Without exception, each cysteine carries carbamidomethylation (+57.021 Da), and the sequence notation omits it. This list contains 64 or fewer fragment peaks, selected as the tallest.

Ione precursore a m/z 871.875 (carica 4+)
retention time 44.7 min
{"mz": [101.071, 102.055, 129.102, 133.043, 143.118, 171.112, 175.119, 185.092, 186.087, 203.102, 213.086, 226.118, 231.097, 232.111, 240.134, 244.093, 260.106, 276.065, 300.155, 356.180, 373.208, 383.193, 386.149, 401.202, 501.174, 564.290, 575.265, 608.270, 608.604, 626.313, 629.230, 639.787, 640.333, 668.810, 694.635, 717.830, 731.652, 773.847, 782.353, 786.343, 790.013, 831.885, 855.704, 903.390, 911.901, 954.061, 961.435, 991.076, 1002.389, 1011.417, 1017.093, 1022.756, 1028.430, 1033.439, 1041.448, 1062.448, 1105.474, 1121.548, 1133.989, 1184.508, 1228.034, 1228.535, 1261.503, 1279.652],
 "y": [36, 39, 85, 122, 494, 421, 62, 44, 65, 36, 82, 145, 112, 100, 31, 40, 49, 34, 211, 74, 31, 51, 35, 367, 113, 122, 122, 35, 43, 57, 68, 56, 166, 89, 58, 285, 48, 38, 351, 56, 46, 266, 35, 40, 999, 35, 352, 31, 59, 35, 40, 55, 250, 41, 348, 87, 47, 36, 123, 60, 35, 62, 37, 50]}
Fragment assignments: 175.12 -> y1, 564.29 -> y4, 575.27 -> y9++, 639.79 -> y10++, 717.83 -> y12++, 782.35 -> y13++, 831.89 -> y14++, 911.90 -> y15++, 608.27 -> y15+++, 961.44 -> y16++, 1041.45 -> y17++, 694.64 -> y17+++, 1105.47 -> y18++, 1133.99 -> y19++, 1184.51 -> y20++, 790.01 -> y20+++, 1228.03 -> y21++, 1028.43 -> y26+++, 171.11 -> b2, 300.16 -> b3, 401.20 -> b4, 626.31 -> b6, 786.34 -> b7, 903.39 -> y15-NH3++, 383.19 -> b4-H2O, 1011.42 -> b9-H2O, 143.12 -> a2, 373.21 -> a4, 186.09 -> int. GQ, 203.10 -> int. ET-CO, 213.09 -> int. ET-H2O, 226.12 -> int. PQ, 231.10 -> int. ET, 232.11 -> int. CV-CO, 244.09 -> int. DQ, 260.11 -> int. CV, 276.07 -> int. CD, 386.15 -> int. PQC, 501.17 -> int. PQCD, 629.23 -> int. PQCDQ, 101.07 -> immonium Q, 102.06 -> immonium E, 133.04 -> immonium C(cam), 608.60 -> y15+++ M+1, 1228.54 -> y21++ M+1
Proposed peptides:
1. GIETPQCDQSTGQCVCVEGVEGPRCDKCTR selected as M+1 [0.90]
Molecular formula: C135H223N45O53S5
Calculated monoisotopic mass: 3482.4741 Da
Bonds covered: 19 of 29
Protein: Laminin subunit beta-1 (LAMB1, P07942)
Protein positions: 1138-1167
Organism: Homo sapiens
Precursor neutral mass: 3483.471 Da (M+1 peak)

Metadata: Origin (species): Homo sapiens. Sample conditions: method: strong cation exchange fractionation; extract: strong cation exchange peptide fraction; fraction: SCX fraction 5. The proteins were cleaved with trypsin. Dissociation method: HCD.